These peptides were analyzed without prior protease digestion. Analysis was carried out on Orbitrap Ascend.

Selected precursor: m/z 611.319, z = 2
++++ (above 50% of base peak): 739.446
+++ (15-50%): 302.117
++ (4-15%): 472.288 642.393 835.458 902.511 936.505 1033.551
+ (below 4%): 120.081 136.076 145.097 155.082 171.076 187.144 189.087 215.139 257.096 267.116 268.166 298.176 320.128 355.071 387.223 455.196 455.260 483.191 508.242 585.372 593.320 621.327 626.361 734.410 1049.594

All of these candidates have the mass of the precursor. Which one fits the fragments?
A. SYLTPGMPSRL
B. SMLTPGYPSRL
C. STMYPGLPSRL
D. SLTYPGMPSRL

(C)

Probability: 99%
Interpreted peaks: 136.076 [Y immonium] | 155.082 [int PG] | 171.076 [b2-H2O] | 189.087 [b2] | 268.166 [int PGL] | 298.176 [int LPS] | 302.117 [b3-H2O] | 320.128 [b3] | 455.196 [a4] | 455.260 [y4-NH3] | 472.288 [y4] | 483.191 [b4] | 585.372 [y5] | 642.393 [y6] | 739.446 [y7] | 902.511 [y8] | 1033.551 [y9]